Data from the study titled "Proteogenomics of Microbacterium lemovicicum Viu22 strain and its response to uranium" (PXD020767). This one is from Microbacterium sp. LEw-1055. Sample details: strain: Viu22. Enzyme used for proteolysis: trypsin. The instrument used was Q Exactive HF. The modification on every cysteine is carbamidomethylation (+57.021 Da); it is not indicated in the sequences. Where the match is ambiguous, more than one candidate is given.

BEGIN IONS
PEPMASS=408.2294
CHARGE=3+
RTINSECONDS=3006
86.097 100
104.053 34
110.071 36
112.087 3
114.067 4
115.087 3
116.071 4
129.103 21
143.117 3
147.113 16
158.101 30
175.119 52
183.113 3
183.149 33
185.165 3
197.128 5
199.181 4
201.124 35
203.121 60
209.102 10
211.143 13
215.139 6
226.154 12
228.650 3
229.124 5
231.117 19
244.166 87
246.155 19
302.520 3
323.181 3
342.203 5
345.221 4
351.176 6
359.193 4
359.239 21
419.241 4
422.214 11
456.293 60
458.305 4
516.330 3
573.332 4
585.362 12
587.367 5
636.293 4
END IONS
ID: GGVHAMTLPIAR (0.99)
Elemental formula: C53H91N17O14S
Mass error: +0.9 ppm
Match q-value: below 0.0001
Precursor neutral mass: 1221.666 Da
Residues whose order the peaks leave open: G1-H4, M6-L8
Fragment ions:
175.119  y1
246.155  y2
359.239  y3
456.293  y4
228.650  y4++
351.176  b4
422.214  b5
636.293  b7-H2O
323.181  a4
183.149  internal LP-CO
197.128  internal TL-H2O
209.102  internal HA
211.143  internal LP
215.139  internal TL
86.097  imm(L/I)
104.053  imm(M)
110.071  imm(H)
112.087  imm(R-NH3)